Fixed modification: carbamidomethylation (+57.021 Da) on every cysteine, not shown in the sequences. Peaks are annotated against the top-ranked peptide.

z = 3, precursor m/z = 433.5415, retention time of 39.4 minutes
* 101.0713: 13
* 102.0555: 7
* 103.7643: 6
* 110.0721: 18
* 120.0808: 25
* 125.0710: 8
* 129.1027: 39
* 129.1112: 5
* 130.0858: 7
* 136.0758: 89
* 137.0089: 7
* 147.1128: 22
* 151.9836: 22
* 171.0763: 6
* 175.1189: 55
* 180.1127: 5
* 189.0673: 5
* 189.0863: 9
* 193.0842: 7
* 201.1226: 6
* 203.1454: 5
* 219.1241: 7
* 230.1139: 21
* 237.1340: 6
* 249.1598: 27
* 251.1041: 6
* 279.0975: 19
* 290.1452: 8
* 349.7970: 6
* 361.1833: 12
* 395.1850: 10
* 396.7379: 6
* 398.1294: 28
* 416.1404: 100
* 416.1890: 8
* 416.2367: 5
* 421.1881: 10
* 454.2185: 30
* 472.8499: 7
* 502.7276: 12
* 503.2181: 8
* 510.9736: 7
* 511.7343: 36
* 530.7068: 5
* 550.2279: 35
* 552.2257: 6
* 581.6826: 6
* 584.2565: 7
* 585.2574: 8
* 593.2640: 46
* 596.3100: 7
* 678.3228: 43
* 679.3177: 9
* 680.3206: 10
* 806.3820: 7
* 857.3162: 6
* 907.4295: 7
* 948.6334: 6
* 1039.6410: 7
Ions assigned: 175.1189 y1, 290.1452 y2, 421.1881 y3, 550.2279 y4, 678.3228 y5, 806.3820 y6, 907.4295 y7, 454.2185 y7++, 511.7343 y8++, 593.2640 y9++, 395.1850 y6-NH3++, 502.7276 y8-H2O++, 503.2181 y8-NH3++, 584.2565 y9-H2O++, 249.1598 a2, 230.1139 internal-TQ, 251.1041 internal-YD-CO, 279.0975 internal-YD, 101.0713 Imm-Q, 102.0555 Imm-E, 136.0758 Imm-Y
Shortlist:
1) IYDTQKEMDR, confident
Modified residues: none; Matched intensity: 52%; Bond coverage: 9 of 9; Neutral mass: 1297.603 Da; Order not shown by the fragments: none

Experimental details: Material from Homo sapiens was analysed. The sample: method: Q Exactive, LC-MS/MS. The digestion used trypsin. The technique used to fragment the peptides was HCD.